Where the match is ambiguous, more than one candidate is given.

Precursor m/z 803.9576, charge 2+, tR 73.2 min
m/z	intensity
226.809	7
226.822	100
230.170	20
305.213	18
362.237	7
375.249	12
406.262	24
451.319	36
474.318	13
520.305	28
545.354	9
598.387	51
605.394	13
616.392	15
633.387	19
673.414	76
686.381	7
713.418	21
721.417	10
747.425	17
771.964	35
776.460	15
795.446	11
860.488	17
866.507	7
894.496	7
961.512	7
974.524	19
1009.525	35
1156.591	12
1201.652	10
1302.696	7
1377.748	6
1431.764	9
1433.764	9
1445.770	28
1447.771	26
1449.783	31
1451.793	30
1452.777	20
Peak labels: 305.213 intact tag, 406.262 b1, 451.319 y1, 520.305 b2, 598.387 y2, 605.394 a3, 633.387 b3, 713.418 y3, 747.425 b4, 795.446 parent-NH3^2+, 860.488 y4, 866.507 a5, 894.496 b5, 974.524 y5, 1009.525 b6, 1156.591 b7, 1201.652 y7
Top hit: [TMTpro]-TNINFDFK[TMTpro] [99%]
Monoisotopic mass: 1605.9012 Da | Mass error: -0.3 ppm | Bonds covered: 7 of 7 | Precursor neutral mass: 1605.901 Da | Order not fixed by the main ion series: none

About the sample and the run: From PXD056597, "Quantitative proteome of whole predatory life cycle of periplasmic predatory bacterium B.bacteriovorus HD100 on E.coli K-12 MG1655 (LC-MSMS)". Sample from Bdellovibrio bacteriovorus HD100. Recorded for this sample: strain: HD100 and K-12 MG1655; material: cell pellet; genotype: wild type; medium: Ca/HEPES buffer. Enzyme: trypsin. The mass spectrometer used for acquisition was Orbitrap Fusion Lumos.